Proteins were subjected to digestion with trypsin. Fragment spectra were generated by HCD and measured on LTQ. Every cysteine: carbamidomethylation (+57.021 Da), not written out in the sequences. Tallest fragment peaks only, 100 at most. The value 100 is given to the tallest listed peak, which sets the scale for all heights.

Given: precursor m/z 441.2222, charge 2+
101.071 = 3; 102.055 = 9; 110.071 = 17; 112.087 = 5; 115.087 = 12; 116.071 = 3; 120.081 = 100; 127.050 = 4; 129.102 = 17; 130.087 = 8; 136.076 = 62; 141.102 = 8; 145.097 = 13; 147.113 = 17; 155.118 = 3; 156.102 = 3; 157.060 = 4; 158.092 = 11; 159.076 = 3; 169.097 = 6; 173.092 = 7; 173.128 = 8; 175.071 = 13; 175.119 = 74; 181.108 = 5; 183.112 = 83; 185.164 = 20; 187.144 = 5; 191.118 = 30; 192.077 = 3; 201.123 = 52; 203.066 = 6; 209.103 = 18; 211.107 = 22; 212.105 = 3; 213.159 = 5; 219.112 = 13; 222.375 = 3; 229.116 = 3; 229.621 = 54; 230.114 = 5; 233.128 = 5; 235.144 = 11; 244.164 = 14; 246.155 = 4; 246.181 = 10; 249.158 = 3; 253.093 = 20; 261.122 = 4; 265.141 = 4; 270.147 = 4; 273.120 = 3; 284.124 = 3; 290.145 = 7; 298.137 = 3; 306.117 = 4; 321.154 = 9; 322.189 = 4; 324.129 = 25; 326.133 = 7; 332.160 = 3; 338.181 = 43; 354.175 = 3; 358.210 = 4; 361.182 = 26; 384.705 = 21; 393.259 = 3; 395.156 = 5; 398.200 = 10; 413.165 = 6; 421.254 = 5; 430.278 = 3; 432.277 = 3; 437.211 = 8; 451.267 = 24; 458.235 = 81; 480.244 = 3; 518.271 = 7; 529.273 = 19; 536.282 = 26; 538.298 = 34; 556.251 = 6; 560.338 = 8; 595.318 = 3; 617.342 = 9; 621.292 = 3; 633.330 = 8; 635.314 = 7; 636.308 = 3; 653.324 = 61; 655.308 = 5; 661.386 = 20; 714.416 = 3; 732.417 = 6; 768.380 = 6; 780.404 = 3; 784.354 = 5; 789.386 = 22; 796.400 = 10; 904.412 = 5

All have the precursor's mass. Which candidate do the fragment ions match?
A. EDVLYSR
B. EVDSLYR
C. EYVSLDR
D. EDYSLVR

Best fit: B

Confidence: 98%
Peak annotations:
- y1, 175.119
- imm Y, 136.076
- y5, 653.324
- a2, 201.123
- y2, 338.181
- y4, 538.298
- y3, 451.267
- b2-H2O, 211.107
- y1-NH3, 158.092
- y2-NH3, 321.154
- a1, 102.055
- b3-H2O, 326.133
- y5-H2O, 635.314
- b4-H2O, 413.165
- imm R-NH3, 112.087
- b2, 229.116